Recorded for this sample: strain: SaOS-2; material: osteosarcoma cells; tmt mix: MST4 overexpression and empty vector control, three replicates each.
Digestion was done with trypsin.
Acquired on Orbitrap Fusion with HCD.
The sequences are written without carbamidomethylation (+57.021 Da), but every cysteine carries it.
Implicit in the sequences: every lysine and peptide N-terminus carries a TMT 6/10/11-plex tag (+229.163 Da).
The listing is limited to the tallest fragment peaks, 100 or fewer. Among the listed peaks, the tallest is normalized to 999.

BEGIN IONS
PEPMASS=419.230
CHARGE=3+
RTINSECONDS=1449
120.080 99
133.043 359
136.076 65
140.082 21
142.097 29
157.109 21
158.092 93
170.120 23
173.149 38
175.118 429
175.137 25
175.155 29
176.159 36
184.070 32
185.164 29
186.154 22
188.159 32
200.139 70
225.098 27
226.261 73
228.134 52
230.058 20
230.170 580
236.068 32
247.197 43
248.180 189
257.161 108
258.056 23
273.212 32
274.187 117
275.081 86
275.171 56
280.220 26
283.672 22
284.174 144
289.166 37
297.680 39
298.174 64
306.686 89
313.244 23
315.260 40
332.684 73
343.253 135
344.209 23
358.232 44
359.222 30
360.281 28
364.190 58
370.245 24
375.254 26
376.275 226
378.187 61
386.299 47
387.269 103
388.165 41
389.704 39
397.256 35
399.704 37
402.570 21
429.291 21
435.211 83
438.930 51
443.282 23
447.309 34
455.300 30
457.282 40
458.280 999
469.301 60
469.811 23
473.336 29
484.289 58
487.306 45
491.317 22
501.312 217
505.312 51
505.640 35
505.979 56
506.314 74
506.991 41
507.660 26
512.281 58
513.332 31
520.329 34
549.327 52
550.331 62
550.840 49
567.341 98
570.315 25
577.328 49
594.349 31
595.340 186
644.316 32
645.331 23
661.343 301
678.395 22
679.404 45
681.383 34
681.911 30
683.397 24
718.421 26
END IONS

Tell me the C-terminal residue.
R, arginine.

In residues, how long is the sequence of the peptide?
The peptide has 8 residues.

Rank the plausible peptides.
LDHCNIVR - 99%

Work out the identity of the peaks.
- imm(C(cam)), 133.043
- y1-18, 157.109
- y1-17, 158.092
- y1, 175.118
- internal NI-28, 200.139
- internal NI, 228.134
- tag ion, 230.170
- y2-17, 257.161
- y2, 274.187
- internal CN, 275.081
- b3-18^2, 289.166
- b3^2, 298.174
- a1, 315.260
- b1, 343.253
- y3-17, 370.245
- b4^2, 378.187
- y3, 387.269
- internal CNI, 388.165
- y6^2, 399.704
- b5^2, 435.211
- b2, 458.280
- y4-17, 484.289
- y4, 501.312
- a3, 567.341
- b3-18, 577.328
- b3, 595.340
- y5-17, 644.316
- y5, 661.343

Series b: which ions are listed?
b1, b2, b3, b4 and b5.

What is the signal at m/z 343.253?
That peak, m/z 343.253, is b1: the first residue (L), charge 1+.

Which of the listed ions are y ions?
y1, y2, y3, y4, y5 and y6.